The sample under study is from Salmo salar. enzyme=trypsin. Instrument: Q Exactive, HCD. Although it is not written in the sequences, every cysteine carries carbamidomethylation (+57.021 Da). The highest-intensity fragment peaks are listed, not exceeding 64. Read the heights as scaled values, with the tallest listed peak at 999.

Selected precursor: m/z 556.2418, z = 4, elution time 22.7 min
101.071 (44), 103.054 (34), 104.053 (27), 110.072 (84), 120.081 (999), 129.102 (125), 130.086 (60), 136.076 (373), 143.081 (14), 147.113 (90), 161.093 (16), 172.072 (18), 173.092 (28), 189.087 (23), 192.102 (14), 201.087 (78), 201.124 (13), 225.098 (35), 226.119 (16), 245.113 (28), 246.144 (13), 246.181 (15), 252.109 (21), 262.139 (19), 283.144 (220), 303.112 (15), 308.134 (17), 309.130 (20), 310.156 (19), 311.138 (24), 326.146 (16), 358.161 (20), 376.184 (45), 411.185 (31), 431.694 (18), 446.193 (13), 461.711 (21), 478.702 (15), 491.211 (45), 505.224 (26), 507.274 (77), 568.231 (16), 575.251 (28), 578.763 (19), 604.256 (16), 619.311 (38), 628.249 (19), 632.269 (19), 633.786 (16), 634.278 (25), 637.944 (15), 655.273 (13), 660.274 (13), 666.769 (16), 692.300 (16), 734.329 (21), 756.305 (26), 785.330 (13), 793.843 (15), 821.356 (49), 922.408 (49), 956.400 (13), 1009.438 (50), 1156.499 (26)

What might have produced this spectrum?
FYTSHNGMQFSTSDKDNDK (near certain)

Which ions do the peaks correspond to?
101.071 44 immonium Q
103.054 34 unassigned
104.053 27 immonium M
110.072 84 immonium H
120.081 999 immonium F
129.102 125 y(1)-18
130.086 60 y(1)-17
136.076 373 immonium Y
143.081 14 unassigned
147.113 90 y(1)
161.093 16 internal TS-28
172.072 18 internal NG
173.092 28 unassigned
189.087 23 internal TS
192.102 14 unassigned
201.087 78 unassigned
201.124 13 unassigned
225.098 35 internal SH
226.119 16 unassigned
245.113 28 y(2)-17
246.144 13 unassigned
246.181 15 unassigned
252.109 21 internal HN
262.139 19 y(2)
283.144 220 a(2)
303.112 15 internal NGM
308.134 17 internal TSH-18
309.130 20 internal HNG
310.156 19 y(5)^2+
311.138 24 b(2)
326.146 16 internal TSH
358.161 20 unassigned
376.184 45 y(3)
411.185 31 y(7)^2+
431.694 18 unassigned
446.193 13 unassigned
461.711 21 y(8)^2+
478.702 15 unassigned
491.211 45 y(4)
505.224 26 y(9)^2+
507.274 77 unassigned
568.231 16 unassigned
575.251 28 y(15)^3+
578.763 19 y(10)^2+
604.256 16 y(16)^3+
619.311 38 y(5)
628.249 19 unassigned
632.269 19 unassigned
633.786 16 y(11)-18^2+
634.278 25 y(11)-17^2+
637.944 15 y(17)^3+
655.273 13 unassigned
660.274 13 unassigned
666.769 16 unassigned
692.300 16 y(18)^3+
734.329 21 y(6)
756.305 26 unassigned
785.330 13 y(14)-17^2+
793.843 15 y(14)^2+
821.356 49 y(7)
922.408 49 y(8)
956.400 13 y(17)^2+
1009.438 50 y(9)
1156.499 26 y(10)

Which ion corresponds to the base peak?
The signal at m/z 120.081 corresponds to immonium F, namely the immonium ion of phenylalanine.

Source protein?
ribonuclease H (LOC106609923, A0ABM3F5J3), residues 365 to 383 (other genes whose proteins hold it: 1).

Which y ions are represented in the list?
y1, y2, y3, y4, y5, y6, y7, y8, y9, y10, y14, y15, y16, y17 and y18.